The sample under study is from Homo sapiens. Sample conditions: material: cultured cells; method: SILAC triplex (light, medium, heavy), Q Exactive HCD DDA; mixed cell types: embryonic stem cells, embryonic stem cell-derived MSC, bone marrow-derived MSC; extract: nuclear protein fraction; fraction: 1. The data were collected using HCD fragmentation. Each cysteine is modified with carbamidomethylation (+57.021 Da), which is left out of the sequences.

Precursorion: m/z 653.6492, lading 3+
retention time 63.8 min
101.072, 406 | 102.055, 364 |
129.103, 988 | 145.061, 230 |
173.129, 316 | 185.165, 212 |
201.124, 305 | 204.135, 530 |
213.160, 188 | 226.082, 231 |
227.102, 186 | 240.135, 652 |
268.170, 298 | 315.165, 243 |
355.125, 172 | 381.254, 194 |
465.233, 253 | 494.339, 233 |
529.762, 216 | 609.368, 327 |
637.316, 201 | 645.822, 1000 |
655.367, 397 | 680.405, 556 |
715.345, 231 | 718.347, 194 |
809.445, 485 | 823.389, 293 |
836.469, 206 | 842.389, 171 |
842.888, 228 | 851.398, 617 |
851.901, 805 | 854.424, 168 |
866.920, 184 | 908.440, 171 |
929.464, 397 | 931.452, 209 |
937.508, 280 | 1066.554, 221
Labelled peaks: 204.135 -> y2 +KG, 929.464 -> y8, 465.233 -> y8^2, 529.762 -> y9^2 +E, 715.345 -> y13^2, 851.398 -> y16^2 +GSQ, 145.061 -> b2 +GS, 315.165 -> b4 +LG, 842.389 -> y16-H2O^2, 842.888 -> y16-NH3^2, 240.135 -> b3-H2O, 101.072 -> imm. Q, 102.055 -> imm. E, 851.901 -> y16^2 13C
Putative IDs:
#1 GSLGSQGAKDEPEEELQKG (fairly high, 90%)
Modified residues: none
Calculated monoisotopic mass: 1957.9229 Da
Precursor mass error: +1.5 ppm
Share of listed intensity explained: 39%
Backbone bonds with an ion: 7 of 18
Protein: Treacle protein (TCOF1, Q13428)
Observed mass: 1957.926 Da